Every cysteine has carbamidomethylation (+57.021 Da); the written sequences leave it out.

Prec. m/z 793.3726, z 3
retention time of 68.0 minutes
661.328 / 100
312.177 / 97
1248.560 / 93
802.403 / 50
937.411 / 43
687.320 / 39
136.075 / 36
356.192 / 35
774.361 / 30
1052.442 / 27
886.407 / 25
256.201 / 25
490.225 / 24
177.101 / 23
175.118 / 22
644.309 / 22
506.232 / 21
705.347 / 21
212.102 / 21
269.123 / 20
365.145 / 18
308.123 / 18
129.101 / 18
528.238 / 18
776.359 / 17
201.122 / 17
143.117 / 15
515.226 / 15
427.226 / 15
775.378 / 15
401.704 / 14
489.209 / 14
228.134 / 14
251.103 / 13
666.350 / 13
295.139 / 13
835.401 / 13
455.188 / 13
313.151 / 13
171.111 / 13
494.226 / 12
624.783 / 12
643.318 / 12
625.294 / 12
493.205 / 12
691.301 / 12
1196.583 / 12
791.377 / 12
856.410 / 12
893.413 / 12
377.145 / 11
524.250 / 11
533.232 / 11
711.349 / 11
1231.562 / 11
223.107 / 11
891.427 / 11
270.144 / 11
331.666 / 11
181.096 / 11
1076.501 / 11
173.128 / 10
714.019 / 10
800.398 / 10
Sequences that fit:
1) LSSYGVPNGPSAPVDYSPYDHR	highly likely
Chemical formula: C106H152N28O35 | Calculated mass: 2377.0975 Da | Matched intensity: 39% | Bond coverage: 8 of 21 | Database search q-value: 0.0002 | Measured neutral mass: 2377.096 Da
Peak labels: y2 (312.18); y10 (1248.56); y7 (937.41); y5 (687.32); imm. Y (136.08); y8 (1052.44); y16++ (886.41); b5-H2O (490.23); y1 (175.12); internal PNG (269.12); internal SYG (308.12); b2 (201.12); internal GPSA (313.15); y10++ (624.78); b3-H2O (270.14); a2 (173.13); b8-H2O (800.40)

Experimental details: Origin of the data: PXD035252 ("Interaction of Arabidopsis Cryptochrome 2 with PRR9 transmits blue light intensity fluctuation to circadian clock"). Species sampled: Arabidopsis thaliana. Two-week-old PRR9:PRR9-GFP seedlings, 5 h blue light; GFP-Trap immunoprecipitation, on-bead trypsin digestion; 20 cm EASY-Spray C18 nanoLC, 75 min gradient; Orbitrap Fusion Lumos DDA with HCD; Proteome Discoverer 2.4 with phosphorylation as variable modification. The digest was prepared with trypsin. Instrument = Orbitrap Fusion Lumos; fragmentation = HCD.